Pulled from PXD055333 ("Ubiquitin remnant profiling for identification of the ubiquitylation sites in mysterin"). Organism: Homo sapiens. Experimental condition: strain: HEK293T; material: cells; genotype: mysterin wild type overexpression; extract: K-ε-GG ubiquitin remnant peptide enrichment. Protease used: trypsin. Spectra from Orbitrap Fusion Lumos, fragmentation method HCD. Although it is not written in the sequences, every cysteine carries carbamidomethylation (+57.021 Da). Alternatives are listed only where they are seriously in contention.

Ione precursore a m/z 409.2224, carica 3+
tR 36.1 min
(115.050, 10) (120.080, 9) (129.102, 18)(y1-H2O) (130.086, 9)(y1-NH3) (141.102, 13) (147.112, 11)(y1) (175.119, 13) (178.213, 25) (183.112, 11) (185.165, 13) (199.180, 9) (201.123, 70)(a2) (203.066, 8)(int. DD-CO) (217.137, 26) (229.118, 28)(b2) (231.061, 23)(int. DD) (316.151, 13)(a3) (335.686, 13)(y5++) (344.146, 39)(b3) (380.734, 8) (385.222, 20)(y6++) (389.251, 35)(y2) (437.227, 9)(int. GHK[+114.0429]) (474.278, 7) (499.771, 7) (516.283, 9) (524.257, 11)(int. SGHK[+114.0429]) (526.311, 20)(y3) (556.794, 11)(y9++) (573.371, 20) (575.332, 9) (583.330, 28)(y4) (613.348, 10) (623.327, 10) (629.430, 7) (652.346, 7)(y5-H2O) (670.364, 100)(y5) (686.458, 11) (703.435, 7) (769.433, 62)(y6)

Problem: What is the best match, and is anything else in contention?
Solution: IDDIVSGHK[+114.0429]K
Assignment confidence: high, 99%

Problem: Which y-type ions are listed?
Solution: y1, y2, y3, y4, y5, y6 and y9.

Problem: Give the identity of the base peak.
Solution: m/z 670.364 is identified as y5, representing the last 5 residues (SGHKK), charge 1+.